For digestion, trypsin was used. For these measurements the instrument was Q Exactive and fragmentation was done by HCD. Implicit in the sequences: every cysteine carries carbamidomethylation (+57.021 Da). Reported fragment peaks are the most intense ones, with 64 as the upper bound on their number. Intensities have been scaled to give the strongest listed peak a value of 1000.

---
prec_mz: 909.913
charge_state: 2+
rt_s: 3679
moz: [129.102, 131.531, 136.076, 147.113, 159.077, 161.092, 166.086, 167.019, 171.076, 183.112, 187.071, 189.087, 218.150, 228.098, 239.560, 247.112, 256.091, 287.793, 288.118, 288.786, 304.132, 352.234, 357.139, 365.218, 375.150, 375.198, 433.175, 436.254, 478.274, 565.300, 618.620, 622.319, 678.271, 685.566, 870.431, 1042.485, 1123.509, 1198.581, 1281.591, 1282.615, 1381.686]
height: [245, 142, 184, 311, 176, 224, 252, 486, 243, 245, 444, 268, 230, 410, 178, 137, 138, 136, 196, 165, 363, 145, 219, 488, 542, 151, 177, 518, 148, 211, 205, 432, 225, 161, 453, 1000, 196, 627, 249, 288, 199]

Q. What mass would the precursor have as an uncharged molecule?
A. 1817.811 Da; that is (m/z − 1.00728) times 2.

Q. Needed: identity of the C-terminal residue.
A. Lysine, i.e. K.

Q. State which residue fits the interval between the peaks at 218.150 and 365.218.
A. The spacing of 147.068 matches phenylalanine (F), whose residue mass is 147.068.

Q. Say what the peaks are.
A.
y1 +K	147.113
y2 +A	218.150
y3 +F	365.218
y4 +A	436.254
y5 +E	565.300
y6 +G	622.319
y8 +TF	870.431
y10 +GD	1042.485
y12 +GV	1198.581
b2 +ST	189.087
b4 +GE	375.150
b7 +VM(ox)G	678.271
y1-H2O	129.102
b2-H2O	171.076
b3-H2O	228.098
b4-H2O	357.139
a2	161.092
int TG	159.077
int GE	187.071
int VM(ox)	247.112
int TGE	288.118
int VM(ox)G	304.132
int GEVM(ox)	433.175

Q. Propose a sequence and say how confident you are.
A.
1. STGEVM(ox)GVGDTFGEAFAK [almost certain, 99%]

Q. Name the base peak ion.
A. m/z 1042.485: y10, the last 10 residues (GDTFGEAFAK), charge 1+.